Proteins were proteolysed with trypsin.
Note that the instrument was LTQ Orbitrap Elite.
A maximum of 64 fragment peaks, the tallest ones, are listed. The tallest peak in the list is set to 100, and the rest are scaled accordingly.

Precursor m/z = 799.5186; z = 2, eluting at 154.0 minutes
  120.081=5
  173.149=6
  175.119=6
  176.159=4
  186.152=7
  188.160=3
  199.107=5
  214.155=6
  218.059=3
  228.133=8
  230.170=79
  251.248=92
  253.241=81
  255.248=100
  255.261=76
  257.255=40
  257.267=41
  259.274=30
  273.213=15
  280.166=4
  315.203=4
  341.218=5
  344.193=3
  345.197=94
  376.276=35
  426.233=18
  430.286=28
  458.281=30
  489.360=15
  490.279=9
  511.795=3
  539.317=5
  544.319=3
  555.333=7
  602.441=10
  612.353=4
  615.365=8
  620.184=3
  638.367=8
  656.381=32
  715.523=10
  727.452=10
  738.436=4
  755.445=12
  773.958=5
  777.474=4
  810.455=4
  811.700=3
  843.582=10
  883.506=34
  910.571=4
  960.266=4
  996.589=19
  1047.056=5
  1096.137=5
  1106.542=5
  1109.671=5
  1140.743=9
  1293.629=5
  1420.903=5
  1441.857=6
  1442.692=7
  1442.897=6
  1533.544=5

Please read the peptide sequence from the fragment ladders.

At charge 2+, a precursor m/z of 799.5186 gives a neutral mass of 1597.023 Da.

y ladder, read from the C-terminal end, beginning with water plus a proton (19.018):
y1 376.276: +357.258 = K(+229.16)
y2 489.360: +113.084 = L/I
y3 602.441: +113.081 = L/I
y4 715.523: +113.082 = L/I
y5 843.582: +128.059 = Q
y 1140.743: +297.161 = an open gap
MH+ exceeds the last y ion by 457.29, corresponding to a gap (could be D + L/I, or E + V, after taking off the terminal +229.16, in either order)

b ladder, starting at 1.007 for a proton, read from the N-terminus:
b1 345.197: +344.190 = D with the terminal +229.16
b2 458.281: +113.084 = L/I
b3 555.333: +97.052 = P
b4 656.381: +101.048 = T
b5 755.445: +99.064 = V
b6 883.506: +128.061 = Q
b7 996.589: +113.083 = L/I
b8 1109.671: +113.082 = L/I
Gap between the last b ion and the whole peptide (MH+, less water): 470.35 = a gap (could be K(+229.16) + L/I, in either order)

This spectrum was matched to [TMT6plex]-DLPTVQLLIK[TMT6plex], which has a computed mass of 1597.022 Da. Note that the steps do not separate L from I.

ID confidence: 99%
Annotated peaks: 230.170 cleaved tag, 341.218 int VQL, 345.197 b1, 376.276 y1, 426.233 int PTVQ, 430.286 a2, 458.281 b2, 489.360 y2, 539.317 int PTVQL, 555.333 b3, 602.441 y3, 638.367 b4-H2O, 656.381 b4, 715.523 y4, 727.452 a5, 755.445 b5, 843.582 y5, 883.506 b6, 996.589 b7, 1109.671 b8, 1140.743 y8